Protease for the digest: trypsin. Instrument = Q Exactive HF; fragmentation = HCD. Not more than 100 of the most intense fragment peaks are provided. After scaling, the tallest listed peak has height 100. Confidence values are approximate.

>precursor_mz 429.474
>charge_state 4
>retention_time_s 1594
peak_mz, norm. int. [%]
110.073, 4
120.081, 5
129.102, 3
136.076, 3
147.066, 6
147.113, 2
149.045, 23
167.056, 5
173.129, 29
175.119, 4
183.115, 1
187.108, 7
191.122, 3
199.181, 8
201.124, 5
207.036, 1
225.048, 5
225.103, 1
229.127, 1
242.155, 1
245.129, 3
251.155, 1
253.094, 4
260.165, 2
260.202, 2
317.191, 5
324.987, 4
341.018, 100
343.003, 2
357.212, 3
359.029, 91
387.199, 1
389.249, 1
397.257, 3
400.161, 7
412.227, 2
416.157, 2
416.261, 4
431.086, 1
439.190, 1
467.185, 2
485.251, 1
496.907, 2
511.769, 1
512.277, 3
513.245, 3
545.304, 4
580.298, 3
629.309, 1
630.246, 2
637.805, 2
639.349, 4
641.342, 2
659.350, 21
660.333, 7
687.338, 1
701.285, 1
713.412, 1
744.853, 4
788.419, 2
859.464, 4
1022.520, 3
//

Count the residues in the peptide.
Residues: 15.

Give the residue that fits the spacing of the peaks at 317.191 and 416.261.
The spacing comes out at 99.070. That corresponds to valine (V), residue mass 99.068.

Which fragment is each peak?
175.119 (y1 +R), 317.191 (y3 +AA), 416.261 (y4 +V), 545.304 (y5 +E), 660.333 (y6 +D), 788.419 (y7 +K), 859.464 (y8 +A), 1022.520 (y9 +Y), 511.769 (y9++), 580.298 (y10++ +H), 387.199 (y10+++), 637.805 (y11++ +D), 687.338 (y12++ +V), 744.853 (y13++ +D), 496.907 (y13+++), 229.127 (y2-NH3), 199.181 (a2), 110.073 (immonium H), 136.076 (immonium Y)

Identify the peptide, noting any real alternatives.
- LIDVDHYAKDEVAAR - 0.99

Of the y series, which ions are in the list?
y1, y3, y4, y5, y6, y7, y8, y9, y10, y11, y12 and y13.